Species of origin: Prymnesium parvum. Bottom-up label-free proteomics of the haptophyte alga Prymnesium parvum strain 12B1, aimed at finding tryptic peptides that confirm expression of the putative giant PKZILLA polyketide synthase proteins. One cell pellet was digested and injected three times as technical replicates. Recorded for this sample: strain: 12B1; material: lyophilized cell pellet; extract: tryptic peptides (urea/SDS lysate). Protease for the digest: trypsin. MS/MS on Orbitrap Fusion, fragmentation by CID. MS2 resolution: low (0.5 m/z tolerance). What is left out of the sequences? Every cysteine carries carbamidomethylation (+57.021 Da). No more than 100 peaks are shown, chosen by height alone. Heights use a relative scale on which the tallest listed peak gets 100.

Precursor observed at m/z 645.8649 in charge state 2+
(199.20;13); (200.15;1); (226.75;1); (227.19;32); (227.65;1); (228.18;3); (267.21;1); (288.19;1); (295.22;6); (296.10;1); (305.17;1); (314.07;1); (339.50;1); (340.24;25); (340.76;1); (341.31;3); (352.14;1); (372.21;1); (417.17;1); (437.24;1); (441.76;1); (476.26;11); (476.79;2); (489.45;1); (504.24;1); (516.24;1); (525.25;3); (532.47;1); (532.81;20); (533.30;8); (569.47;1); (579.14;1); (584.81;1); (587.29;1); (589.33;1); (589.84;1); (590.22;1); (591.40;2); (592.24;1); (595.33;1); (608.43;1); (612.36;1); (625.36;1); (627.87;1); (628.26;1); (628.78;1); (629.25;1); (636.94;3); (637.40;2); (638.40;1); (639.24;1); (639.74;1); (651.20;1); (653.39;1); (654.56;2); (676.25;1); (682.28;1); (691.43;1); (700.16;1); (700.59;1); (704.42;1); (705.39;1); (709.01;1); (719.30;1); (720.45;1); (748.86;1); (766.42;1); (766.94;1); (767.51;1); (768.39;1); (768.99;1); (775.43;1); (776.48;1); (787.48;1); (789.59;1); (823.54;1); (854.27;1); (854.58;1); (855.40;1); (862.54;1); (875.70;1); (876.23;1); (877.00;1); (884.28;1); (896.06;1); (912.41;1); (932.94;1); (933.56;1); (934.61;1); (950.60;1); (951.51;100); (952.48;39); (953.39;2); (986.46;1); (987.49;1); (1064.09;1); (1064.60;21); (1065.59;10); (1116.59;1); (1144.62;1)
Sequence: LIIPSELGYGTK
Conf.: 90%
Formula: C60H99N13O18 | Calculated monoisotopic mass: 1289.7231 Da | Error: -6.1 ppm | Backbone bonds with an ion: 3 of 11 | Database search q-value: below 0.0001 | Taxon: Prymnesium parvum | Order not shown by the fragments: P4-L7, G8-K12
Labelled peaks:
y5	525.25
y9	951.51
y9^2+	476.26
y10	1064.60
y10^2+	532.81
b2	227.19
b3	340.24
a2	199.20
parent-H2O^2+	636.94
y9 iso1	952.48
y10 iso1	1065.59